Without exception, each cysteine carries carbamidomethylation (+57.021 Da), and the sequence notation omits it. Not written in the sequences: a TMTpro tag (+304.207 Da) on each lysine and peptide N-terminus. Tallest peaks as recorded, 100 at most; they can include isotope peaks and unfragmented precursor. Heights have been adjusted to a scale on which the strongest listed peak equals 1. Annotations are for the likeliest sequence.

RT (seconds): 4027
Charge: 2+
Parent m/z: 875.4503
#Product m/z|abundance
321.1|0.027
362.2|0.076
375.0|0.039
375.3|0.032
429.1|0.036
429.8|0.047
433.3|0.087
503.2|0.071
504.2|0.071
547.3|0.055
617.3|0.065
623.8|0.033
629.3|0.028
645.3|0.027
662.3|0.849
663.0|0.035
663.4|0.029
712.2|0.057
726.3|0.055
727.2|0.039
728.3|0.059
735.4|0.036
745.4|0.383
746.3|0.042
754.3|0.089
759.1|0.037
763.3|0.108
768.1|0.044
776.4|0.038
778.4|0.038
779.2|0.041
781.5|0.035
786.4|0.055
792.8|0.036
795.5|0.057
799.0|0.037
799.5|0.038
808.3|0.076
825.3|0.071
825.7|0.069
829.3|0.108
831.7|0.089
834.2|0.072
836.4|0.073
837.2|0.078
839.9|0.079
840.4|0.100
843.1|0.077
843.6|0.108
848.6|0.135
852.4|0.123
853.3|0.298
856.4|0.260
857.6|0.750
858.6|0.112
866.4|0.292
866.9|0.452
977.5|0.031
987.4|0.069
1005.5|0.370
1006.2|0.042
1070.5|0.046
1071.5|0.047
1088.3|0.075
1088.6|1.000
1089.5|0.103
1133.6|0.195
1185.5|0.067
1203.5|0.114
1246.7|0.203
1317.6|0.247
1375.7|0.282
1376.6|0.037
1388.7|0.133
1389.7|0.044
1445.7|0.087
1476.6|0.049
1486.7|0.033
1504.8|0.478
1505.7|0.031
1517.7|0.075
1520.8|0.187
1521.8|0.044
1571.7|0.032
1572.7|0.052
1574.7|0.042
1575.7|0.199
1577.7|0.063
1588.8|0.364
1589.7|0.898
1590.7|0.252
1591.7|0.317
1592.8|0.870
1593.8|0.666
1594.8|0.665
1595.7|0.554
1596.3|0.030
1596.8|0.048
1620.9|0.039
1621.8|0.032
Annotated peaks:
375.3	y3 +EAR
504.2	y4 +E
617.3	y5 +L
745.4	y6 +Q
1088.6	y9 +TLE
1203.5	y10 +D
1317.6	y11 +N
1388.7	y12 +A
362.2	b1 +G
433.3	b2 +A
547.3	b3 +N
662.3	b4 +D
763.3	b5 +T
1005.5	b7 +LE
1133.6	b8 +Q
1246.7	b9 +L
1375.7	b10 +E
1504.8	b11 +E
1575.7	b12 +A
728.3	y6-NH3
856.4	y7-H2O
1070.5	y9-H2O
1071.5	y9-NH3
1185.5	y10-H2O
645.3	b4-NH3
1486.7	b11-H2O
735.4	a5
848.6	a6
977.5	a7
866.9	prec-H2O++
1089.5	y9 M+1
1376.6	b10 M+1
1389.7	y12 M+1
1505.7	b11 M+1
Best match: GANDTLEQLEEAR
Probability: 0.99
Modifications: only the fixed ones
Elemental formula: C66[13C]7H121N19[15N]2O28
Precursor mass error: -0.3 ppm
Bond coverage: 11 of 12
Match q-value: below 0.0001
From protein: Superoxide dismutase (KY5_2762, A0A291Q7L3)
Taxon: Streptomyces formicae
Measured neutral mass: 1748.886 Da
Stretches of unproven order: L6-E7

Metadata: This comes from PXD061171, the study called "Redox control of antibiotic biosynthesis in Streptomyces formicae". Organism of origin: Streptomyces formicae. The protein sample was treated with trypsin for digestion. The instrument was Orbitrap Eclipse, and the fragmentation method was CID. Fragment masses are of low resolution, good to about 0.5 m/z.